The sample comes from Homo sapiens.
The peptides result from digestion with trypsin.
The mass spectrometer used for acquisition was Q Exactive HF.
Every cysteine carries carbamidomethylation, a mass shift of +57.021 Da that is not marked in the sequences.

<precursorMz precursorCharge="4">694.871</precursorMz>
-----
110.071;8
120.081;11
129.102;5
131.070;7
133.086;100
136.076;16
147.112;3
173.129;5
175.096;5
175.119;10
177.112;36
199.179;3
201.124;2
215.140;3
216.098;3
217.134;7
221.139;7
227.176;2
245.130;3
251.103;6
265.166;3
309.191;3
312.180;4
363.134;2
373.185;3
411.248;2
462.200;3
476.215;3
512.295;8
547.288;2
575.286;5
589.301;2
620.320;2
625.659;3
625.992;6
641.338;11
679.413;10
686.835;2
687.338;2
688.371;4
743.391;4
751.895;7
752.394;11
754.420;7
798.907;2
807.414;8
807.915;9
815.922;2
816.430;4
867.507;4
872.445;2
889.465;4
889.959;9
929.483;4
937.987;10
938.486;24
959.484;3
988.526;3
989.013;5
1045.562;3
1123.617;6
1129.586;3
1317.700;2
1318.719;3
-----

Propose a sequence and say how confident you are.
VSQM(+15.99)LILTPFQGQGHGAQLLETVHR
Match confidence: very high
Competing matches: none found

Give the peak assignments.
| m/z | ion |
|---|---|
| 641.338 | y5 |
| 752.394 | y14++ isotope |
| 120.081 | immonium F |
| 937.987 | y17++ |
| 175.119 | y1 |
| 807.915 | y15-NH3++ isotope |
| 110.071 | immonium H |
| 807.414 | y15-NH3++ |
| 512.295 | y4 |
| 754.420 | y6 |
| 751.895 | y14++ |
| 1123.617 | y10 |
| 625.992 | y17+++ isotope |
| 575.286 | b5 |
| 929.483 | y17-NH3++ |
| 816.430 | y15++ isotope |
| 688.371 | b6 |
| 867.507 | y7 |
| 889.465 | y16++ |
| 743.391 | y14-NH3++ |
| 312.180 | y2 |
| 625.659 | y17+++ |
| 462.200 | b4 |
| 373.185 | internal PFQ |
| 476.215 | internal SQM(+15.99)L |
| 1129.586 | b10-NH3 |
| 411.248 | y3 |
| 363.134 | internal SQM(+15.99) |
| 1317.700 | y12 |
| 547.288 | a5 |
| 815.922 | y15++ |

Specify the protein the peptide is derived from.
Histone acetyltransferase type B catalytic subunit (HAT1, O14929), residues 238 to 262.

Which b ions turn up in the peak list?
b4, b5 and b6.

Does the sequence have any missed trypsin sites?
The peptide contains none.